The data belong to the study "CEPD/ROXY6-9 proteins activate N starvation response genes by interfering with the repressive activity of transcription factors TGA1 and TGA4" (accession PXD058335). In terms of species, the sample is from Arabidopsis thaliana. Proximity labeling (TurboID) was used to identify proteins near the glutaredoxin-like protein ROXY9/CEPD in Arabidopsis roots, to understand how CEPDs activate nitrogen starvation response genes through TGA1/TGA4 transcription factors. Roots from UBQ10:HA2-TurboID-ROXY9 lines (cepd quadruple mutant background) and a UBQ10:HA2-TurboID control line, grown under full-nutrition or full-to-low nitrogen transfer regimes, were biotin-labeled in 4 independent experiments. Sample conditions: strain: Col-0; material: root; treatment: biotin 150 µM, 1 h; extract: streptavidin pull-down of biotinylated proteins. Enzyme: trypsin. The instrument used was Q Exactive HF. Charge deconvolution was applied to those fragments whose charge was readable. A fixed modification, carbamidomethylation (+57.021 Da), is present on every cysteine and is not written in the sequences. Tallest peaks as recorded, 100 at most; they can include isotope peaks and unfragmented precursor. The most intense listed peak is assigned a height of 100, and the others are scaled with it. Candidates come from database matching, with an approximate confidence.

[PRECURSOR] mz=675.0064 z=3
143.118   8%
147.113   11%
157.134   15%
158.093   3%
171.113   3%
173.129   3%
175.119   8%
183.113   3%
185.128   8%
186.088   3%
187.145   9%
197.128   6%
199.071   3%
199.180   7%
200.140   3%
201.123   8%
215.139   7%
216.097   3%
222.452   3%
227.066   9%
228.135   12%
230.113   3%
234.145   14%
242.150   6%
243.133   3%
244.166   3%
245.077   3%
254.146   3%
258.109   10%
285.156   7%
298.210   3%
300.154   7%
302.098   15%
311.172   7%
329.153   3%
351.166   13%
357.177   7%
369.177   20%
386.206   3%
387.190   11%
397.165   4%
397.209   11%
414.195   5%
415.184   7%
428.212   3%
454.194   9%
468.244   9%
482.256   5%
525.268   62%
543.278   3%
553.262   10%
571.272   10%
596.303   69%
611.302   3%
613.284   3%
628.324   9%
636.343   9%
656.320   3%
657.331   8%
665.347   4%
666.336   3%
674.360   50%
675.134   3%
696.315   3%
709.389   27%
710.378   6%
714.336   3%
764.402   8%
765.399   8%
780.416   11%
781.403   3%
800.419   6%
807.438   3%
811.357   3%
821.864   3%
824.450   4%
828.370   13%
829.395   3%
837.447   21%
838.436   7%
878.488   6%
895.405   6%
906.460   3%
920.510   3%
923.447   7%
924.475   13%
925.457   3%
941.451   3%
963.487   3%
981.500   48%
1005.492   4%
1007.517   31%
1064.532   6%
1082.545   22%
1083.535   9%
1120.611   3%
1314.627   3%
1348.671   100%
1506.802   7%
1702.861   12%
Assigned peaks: y(1) (147.113), y(2) (234.145), y(3) (397.209), y(4) (468.244), y(5) (525.268), y(6) (596.303), y(7) (709.389), y(8) (780.416), y(9) (837.447), y(10) (924.475), y(11) (981.500), y(12) (1082.545), b(2) (245.077), b(3) (302.098), b(4) (415.184), b(6) (571.272), b(7) (714.336), b(8) (828.370), b(9) (941.451), b(14) (1314.627), y(10)-H2O (906.460), y(11)-H2O (963.487), y(11)-H2O++ (482.256), y(12)-H2O (1064.532), b(2)-H2O (227.066), b(5)-H2O (454.194), b(6)-H2O (553.262), b(7)-H2O (696.315), b(8)-NH3 (811.357), b(9)-H2O (923.447), a(4) (387.190), a(6) (543.278), internal-GI-CO (143.118), internal-AI-CO (157.134), internal-GI (171.113), internal-AI (185.128), internal-LT-CO (187.145), internal-LT-H2O (197.128), internal-NL-CO (200.140), internal-LT (215.139), internal-SGA (216.097), internal-NL (228.135), internal-E[Methyl]N-CO (230.113), internal-GAI (242.150), internal-VE[Methyl] (243.133), internal-E[Methyl]N (258.109), internal-GVE[Methyl] (300.154), internal-VE[Methyl]N (357.177), internal-NLTG (386.206), internal-GVE[Methyl]N (414.195)
Hits: {"EDGIGVE[Methyl]NLTGSGAIAGAYSK": "very likely"}
Mods: methylation on E7
Chemical formula: C86H139N23O33
Calculated mass: 2021.9906 Da
Precursor error: +3.4 ppm
Intensity explained: 56%
Cleavages seen: 18 of 20
Precursor neutral mass: 2021.997 Da